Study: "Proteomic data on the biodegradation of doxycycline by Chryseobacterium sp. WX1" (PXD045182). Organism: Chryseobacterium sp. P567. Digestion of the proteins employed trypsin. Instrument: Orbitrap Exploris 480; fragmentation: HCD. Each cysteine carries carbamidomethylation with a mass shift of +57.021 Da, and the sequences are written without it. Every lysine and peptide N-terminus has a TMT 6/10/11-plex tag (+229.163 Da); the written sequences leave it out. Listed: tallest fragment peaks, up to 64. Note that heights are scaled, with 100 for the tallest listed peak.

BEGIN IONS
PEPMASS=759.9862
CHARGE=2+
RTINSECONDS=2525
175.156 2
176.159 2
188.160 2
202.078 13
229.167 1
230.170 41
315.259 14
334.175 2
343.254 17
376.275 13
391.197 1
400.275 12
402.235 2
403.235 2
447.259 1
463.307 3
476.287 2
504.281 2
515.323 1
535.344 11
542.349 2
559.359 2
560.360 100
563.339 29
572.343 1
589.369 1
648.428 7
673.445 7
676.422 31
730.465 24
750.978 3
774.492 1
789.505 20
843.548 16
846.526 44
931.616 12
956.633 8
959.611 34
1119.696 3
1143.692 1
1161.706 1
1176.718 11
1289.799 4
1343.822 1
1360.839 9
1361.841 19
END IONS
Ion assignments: 376.275 (y1 +K), 463.307 (y2 +S), 560.360 (y3 +P), 673.445 (y4 +I), 730.465 (y5 +G), 843.548 (y6 +L), 956.633 (y7 +L), 1119.696 (y8 +Y), 1176.718 (y9 +G), 343.254 (b1 +I), 400.275 (b2 +G), 563.339 (b3 +Y), 676.422 (b4 +L), 789.505 (b5 +L), 846.526 (b6 +G), 959.611 (b7 +I), 1143.692 (b9 +PS), 542.349 (y3-H2O), 315.259 (a1), 535.344 (a3), 648.428 (a4), 931.616 (a7), 750.978 (precursor-H2O²⁺), 334.175 (int. GYL), 447.259 (int. GYLL), 230.170 (cleaved tag)
Peptide: IGYLLGIPSK
Probability correct: 99%
Chemical formula: C67[13C]8H125N13[15N]2O17; Precursor mass error: -0.6 ppm; Bond coverage: 9 of 9; Neutral mass: 1517.958 Da